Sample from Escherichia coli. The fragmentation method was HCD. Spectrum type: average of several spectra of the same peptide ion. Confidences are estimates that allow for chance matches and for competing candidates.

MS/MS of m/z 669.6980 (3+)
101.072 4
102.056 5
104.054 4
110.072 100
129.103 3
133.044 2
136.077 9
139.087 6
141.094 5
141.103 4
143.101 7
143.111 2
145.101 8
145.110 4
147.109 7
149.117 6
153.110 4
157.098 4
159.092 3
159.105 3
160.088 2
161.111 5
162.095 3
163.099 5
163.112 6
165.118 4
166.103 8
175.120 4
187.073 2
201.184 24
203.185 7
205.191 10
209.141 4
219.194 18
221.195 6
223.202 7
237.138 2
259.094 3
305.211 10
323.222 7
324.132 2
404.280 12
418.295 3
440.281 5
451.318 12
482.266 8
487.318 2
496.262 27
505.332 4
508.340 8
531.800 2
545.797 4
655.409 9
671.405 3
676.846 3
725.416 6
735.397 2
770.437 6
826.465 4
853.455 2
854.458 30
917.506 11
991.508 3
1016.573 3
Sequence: [iTRAQ8plex]-VTYGEHVFDFGK[iTRAQ8plex] (0.99)
Elemental formula: C80[13C]14H139N21[15N]2O25
Calculated mass: 2006.0723 Da
Matched intensity: 55%
Bonds covered: 10 of 11
Protein: Lysine--tRNA ligase, heat inducible (lysU, P0A8N5)
Protein's organism: Escherichia coli
Ion assignments: 102.056 imm. E, 110.072 imm. H, 136.077 imm. Y, 187.073 internal-GE, 209.141 internal-HV-CO, 237.138 internal-HV, 305.211 cleaved tag, 324.132 internal-GEH, 404.280 b1, 451.318 y1, 487.318 b2-H2O, 496.262 b6^2, 505.332 b2, 508.340 y2, 545.797 b7^2, 655.409 y3, 676.846 b9^2, 725.416 b4, 770.437 y4, 826.465 a5, 854.458 b5, 917.506 y5, 991.508 b6, 1016.573 y6